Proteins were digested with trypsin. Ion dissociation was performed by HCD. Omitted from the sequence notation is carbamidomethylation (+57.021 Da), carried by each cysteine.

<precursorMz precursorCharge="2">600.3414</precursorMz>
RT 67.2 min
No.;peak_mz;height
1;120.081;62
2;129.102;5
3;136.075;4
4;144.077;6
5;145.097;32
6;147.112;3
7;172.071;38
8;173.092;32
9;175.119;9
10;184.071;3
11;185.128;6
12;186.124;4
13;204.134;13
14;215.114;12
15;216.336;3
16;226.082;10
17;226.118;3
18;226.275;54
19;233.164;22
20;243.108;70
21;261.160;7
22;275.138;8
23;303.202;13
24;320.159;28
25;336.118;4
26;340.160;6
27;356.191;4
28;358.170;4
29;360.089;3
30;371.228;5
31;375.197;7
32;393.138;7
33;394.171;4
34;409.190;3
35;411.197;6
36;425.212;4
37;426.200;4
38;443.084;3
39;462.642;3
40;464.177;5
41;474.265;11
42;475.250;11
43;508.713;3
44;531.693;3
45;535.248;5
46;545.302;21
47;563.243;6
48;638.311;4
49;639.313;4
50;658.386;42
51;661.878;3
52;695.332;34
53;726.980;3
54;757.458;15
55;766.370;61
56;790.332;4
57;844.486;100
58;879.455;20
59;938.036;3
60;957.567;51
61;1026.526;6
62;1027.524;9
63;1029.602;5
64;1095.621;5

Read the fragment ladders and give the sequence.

With m/z 600.3414 and charge 2+, the precursor has a neutral mass of 1198.668 Da.

We read the y series from the C-terminus, starting from water plus a proton (19.018):
y1 175.119: +156.101 = R
y3 375.197: +200.078 = a gap, perhaps A + E
y4 474.265: +99.068 = V
y5 545.302: +71.037 = A
y6 658.386: +113.084 = L/I
y7 757.458: +99.072 = V
y8 844.486: +87.028 = S
y9 957.567: +113.081 = L/I
The gap from the last y ion to the whole peptide (MH+) is 242.11, which corresponds to a gap, perhaps E + L/I, or N + Q

From the N-terminus, the b series, with one proton (1.007) as its origin:
b2 172.071: +171.064 = a gap, perhaps G + N
b3 243.108: +71.037 = A
b4 356.191: +113.083 = L/I

Reading, N- to C-terminus: <171.064>ALSVLAV<200.078>R (unresolved stretches are given as masses). Mass does not tell L from I, so L stands for either.

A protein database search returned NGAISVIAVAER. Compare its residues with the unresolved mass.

171.064 Da is NG, whose residues add up to 171.064.
200.078 Da is AE, whose residues add up to 200.080.
The whole peptide comes to 1198.667 Da, against 1198.668 measured.

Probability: 99%
Peak annotations: 844.486 is y(8) | 243.108 is b(3) | 957.567 is y(9) | 658.386 is y(6) | 172.071 is b(2) | 545.302 is y(5) | 757.458 is y(7) | 215.114 is a(3) | 474.265 is y(4) | 226.082 is b(3)-NH3 | 175.119 is y(1) | 375.197 is y(3) | 185.128 is int. AI | 144.077 is a(2) | 371.228 is int. AISV | 425.212 is b(5)-H2O | 426.200 is b(5)-NH3 | 358.170 is y(3)-NH3 | 356.191 is b(4)